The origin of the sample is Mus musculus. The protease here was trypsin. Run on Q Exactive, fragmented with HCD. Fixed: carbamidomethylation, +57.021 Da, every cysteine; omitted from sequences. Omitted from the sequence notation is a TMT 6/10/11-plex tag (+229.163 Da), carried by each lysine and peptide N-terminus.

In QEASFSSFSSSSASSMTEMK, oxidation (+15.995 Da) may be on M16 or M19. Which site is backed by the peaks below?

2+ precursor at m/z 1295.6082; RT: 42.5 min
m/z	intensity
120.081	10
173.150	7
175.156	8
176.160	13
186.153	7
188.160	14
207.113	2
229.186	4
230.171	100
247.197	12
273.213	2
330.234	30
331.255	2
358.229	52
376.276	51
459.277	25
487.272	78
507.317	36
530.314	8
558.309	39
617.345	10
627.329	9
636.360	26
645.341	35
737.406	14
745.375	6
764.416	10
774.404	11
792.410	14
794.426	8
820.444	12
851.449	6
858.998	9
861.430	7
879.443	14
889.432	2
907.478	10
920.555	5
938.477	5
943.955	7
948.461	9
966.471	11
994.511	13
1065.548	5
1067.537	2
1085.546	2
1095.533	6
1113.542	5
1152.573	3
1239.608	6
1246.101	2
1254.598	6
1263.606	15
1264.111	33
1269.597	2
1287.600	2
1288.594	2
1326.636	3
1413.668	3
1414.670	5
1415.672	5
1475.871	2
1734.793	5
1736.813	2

Placement on M16 fits y2 at 507.317, y3 at 636.360 and y4 at 737.406; placement on M19 does not. The residue carrying it is M16: QEASFSSFSSSSASSM[Oxidation]TEMK.

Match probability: 99%
Peak annotations: 376.276 y1, 507.317 y2, 636.360 y3, 737.406 y4, 358.229 b1, 487.272 b2, 558.309 b3, 645.341 b4, 792.410 b5, 879.443 b6, 966.471 b7, 1113.542 b8, 1287.600 b10, 820.444 y5-CH4SO, 907.478 y6-CH4SO, 994.511 y7-CH4SO, 1065.548 y8-CH4SO, 1152.573 y9-CH4SO, 1239.608 y10-CH4SO, 1326.636 y11-CH4SO, 1413.668 y12-CH4SO, 627.329 b4-H2O, 774.404 b5-H2O, 861.430 b6-H2O, 948.461 b7-H2O, 1095.533 b8-H2O, 1269.597 b10-H2O, 330.234 a1, 459.277 a2, 530.314 a3, 617.345 a4, 764.416 a5, 851.449 a6, 938.477 a7, 1085.546 a8, 1263.606 precursor-CH4SO++, 120.081 immonium F, 230.171 intact tag, 1264.111 precursor-CH4SO++ iso1, 1288.594 b10 iso1